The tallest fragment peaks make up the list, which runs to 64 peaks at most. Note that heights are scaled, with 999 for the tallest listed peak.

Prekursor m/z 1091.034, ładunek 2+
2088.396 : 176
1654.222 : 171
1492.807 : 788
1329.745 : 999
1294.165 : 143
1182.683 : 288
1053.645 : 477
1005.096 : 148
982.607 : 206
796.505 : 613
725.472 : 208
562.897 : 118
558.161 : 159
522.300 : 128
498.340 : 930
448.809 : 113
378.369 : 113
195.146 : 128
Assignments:
y4+ 498.340
y7+ 725.472
y8+ 796.505
y10+ 982.607
y11+ 1053.645
y12+ 1182.683
y13+ 1329.745
y14+ 1492.807
b5-H2O+ 558.161
Ranking:
1. ENGC[Carbamidomethyl]DIYFEASVAGGIPILR (0.90)
PTMs: carbamidomethylation on C4 | Calculated mass: 2180.0572 Da | Intensity explained: 79% | From protein: Homoserine dehydrogenase (hom, P19582) | Residues: 121-140 | Protein's organism: Bacillus subtilis | Precursor neutral mass: 2180.053 Da | Order not shown by the fragments: E1-I6, S11-V12, G14-I16, P17-R20

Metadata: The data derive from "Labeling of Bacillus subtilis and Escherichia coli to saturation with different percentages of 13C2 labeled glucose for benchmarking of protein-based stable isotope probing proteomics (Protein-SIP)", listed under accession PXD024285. Organisms in this study: Escherichia coli and Bacillus subtilis subsp. subtilis 6051-HGW. Digestion was done with trypsin. Run on Q Exactive Plus, fragmented with HCD.